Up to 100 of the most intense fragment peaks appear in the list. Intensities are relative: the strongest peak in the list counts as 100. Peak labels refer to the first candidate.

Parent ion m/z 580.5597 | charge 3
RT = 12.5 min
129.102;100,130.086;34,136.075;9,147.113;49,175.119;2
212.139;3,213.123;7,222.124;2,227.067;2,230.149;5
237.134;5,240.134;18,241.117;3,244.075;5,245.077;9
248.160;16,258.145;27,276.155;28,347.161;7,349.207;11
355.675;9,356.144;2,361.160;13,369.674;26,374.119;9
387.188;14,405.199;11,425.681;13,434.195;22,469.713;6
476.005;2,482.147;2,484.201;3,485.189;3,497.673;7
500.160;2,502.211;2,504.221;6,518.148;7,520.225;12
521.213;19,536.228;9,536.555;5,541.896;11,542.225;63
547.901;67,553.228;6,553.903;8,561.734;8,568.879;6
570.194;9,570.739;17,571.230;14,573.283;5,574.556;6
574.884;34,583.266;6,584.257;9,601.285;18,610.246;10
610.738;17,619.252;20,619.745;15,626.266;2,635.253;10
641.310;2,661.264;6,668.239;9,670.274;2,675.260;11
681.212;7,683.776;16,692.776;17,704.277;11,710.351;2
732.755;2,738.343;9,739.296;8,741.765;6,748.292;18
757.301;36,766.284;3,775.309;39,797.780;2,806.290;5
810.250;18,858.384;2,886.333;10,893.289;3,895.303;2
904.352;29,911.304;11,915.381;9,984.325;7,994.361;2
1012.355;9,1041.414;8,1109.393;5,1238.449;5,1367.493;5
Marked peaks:
147.11	y1 +K
276.16	y2 +E
405.20	y3 +E
520.23	y4 +D
635.25	y5 +D
570.19	y9^2
1238.45	y10 +V
1367.49	y11 +E
741.77	y12^2 +D
806.29	y13^2 +E
258.15	b2 +KE
502.21	b4 +DE
601.29	b5 +V
738.34	b6 +H
369.67	b6^2
434.20	b7^2 +E
469.71	b8^2 +A
668.24	b11^2 +S(+79.97)DD
732.76	b12^2 +E
129.10	y1-18
130.09	y1-17
387.19	y3-18
704.28	y6-98
775.31	y7-98
904.35	y8-98
984.33	y8-18
1041.41	y9-98
521.21	y9-98^2
570.74	y10-98^2
692.78	y12-98^2
757.30	y13-98^2
797.78	y13-17^2
240.13	b2-18
241.12	b2-17
356.14	b3-17
484.20	b4-18
485.19	b4-17
583.27	b5-18
584.26	b5-17
361.16	b6-17^2
425.68	b7-17^2
504.22	b9-98^2
561.73	b10-98^2
619.25	b11-98^2
683.78	b12-98^2
748.29	b13-98^2
230.15	a2
573.28	a5
710.35	a6
547.90	precursor-98^3
574.56	precursor-18^3
574.88	precursor-17^3
227.07	int ED-18
237.13	int VH
245.08	int ED
374.12	int EDE
Match: KEDEVHEAS(+79.97)DDEEK (prob. 99%)
Formula: C66H103N18O35P | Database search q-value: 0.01 | Protein match: Heat shock protein 90 (GL50803_0098054, A0A644F9H9) | Position in protein: 237-250 | Neutral mass: 1738.657 Da

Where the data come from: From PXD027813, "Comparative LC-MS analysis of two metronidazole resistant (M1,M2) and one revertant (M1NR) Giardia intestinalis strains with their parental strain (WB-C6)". Species sampled: Giardia lamblia ATCC 50803. Sample conditions: material: trophozoite cells; medium: TYI-S-33; strain: WB-C6; genotype: parental, metronidazole sensitive. The proteins were cleaved with trypsin. The instrument was Q Exactive Plus, and the fragmentation method was HCD.